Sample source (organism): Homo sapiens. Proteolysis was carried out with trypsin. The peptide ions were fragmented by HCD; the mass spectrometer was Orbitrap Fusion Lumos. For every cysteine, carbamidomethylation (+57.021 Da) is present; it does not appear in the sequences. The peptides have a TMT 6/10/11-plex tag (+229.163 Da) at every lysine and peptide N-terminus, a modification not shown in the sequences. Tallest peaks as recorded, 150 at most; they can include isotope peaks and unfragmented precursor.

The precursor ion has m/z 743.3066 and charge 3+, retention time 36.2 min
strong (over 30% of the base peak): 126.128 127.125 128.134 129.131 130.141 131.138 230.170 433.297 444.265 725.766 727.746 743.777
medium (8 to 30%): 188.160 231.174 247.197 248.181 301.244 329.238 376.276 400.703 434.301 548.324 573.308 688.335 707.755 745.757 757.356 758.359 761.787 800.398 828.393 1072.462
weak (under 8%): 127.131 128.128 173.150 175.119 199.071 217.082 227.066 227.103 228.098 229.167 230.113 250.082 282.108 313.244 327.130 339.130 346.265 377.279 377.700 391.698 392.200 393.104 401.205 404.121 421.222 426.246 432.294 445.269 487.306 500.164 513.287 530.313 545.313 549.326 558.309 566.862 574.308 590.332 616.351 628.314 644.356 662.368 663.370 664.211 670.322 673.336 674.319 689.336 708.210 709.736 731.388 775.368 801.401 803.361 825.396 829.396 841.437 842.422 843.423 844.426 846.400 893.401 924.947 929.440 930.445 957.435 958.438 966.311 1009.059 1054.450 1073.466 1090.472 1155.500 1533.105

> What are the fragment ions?
126.13 [reporter ion], 127.13 [reporter ion], 127.13 [reporter ion], 128.13 [reporter ion], 128.13 [reporter ion], 129.13 [reporter ion], 130.14 [reporter ion], 131.14 [reporter ion], 230.17 [whole tag], 231.17 [whole tag 13C], 301.24 [a1+], 329.24 [b1+], 376.28 [y1+], 377.28 [y1+ 13C], 433.30 [y2+], 434.30 [y2+ 13C], 444.27 [b2+], 445.27 [b2+ 13C], 530.31 [y3-H2O+], 545.31 [a3+], 548.32 [y3+], 549.33 [y3+ 13C], 573.31 [b3+], 574.31 [b3+ 13C], 644.36 [y4-H2O+], 662.37 [y4+], 663.37 [y4+ 13C], 670.32 [b4-H2O+], 688.34 [b4+], 689.34 [b4+ 13C], 731.39 [y5-H3PO4+], 757.36 [b5-H2O+], 758.36 [b5-H2O+ 13C], 761.79 [y11-H2O++], 775.37 [b5+], 828.39 [b6-H2O+], 829.40 [b6-H2O+ 13C], 846.40 [b6+], 1072.46 [b8-H2O+], 1073.47 [b8-H2O+ 13C], 1090.47 [b8+]

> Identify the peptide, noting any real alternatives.
VDEDSAEDT[+79.9663]QS[+79.9663]NDGK (95%)

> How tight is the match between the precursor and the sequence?
The calculated m/z comes out at 743.3064, for an error of +0.3 ppm.